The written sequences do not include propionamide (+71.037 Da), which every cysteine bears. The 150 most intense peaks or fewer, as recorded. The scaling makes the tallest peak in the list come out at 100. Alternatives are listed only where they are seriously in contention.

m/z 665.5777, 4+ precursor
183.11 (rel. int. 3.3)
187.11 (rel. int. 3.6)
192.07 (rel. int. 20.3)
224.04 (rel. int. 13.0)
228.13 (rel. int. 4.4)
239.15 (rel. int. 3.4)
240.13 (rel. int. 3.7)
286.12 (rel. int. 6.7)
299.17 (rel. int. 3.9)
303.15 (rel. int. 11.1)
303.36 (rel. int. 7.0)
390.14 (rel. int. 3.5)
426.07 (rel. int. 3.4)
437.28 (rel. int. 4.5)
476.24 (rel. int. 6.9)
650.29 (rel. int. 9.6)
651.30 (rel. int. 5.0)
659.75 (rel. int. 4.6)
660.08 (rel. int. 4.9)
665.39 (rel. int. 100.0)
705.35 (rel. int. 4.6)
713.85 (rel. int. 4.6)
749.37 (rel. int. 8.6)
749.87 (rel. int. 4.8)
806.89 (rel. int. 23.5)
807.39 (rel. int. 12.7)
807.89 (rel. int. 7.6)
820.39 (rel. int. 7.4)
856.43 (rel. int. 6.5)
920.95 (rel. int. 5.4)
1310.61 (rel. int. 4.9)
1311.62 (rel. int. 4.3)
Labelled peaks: 228.13 (int. VQ), 286.12 (b(2)-NH3), 299.17 (int. VQA), 303.15 (b(2)), 390.14 (int. CSQ), 476.24 (y(4)), 650.29 (y(5)), 705.35 (b(12)-NH3++), 713.85 (b(12)++), 749.37 (y(6)), 806.89 (b(14)++), 807.39 (b(14)++ isotope), 807.89 (b(14)++ 2nd isotope), 820.39 (y(7)), 856.43 (b(15)++)
Sequence: CKPVNTFVHESLADVQAVCSQKN, 90%
PTMs: only the fixed ones | Error: -2.9 ppm | Bonds covered: 8 of 22 | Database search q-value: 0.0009 | From protein: Ribonuclease pancreatic (RNASE1, P61823) | Taxon: Bos taurus | Precursor neutral mass: 2658.282 Da | Cleavage: one end was not made by the enzyme | Residues whose order the peaks leave open: C1-K2, P3-L12, A13-D14, S20-N23

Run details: Origin (species): Mus musculus. Recorded for this sample: strain: NIH-3T3; material: fibroblast cells; treatment: retroviral transduction of ARHGAP36-LAP; time: 24 hours after transduction; medium: DMEM with 10% calf serum; extract: LAP tandem affinity purification (anti-GFP and S-protein beads), on-bead digest. Digest: trypsin.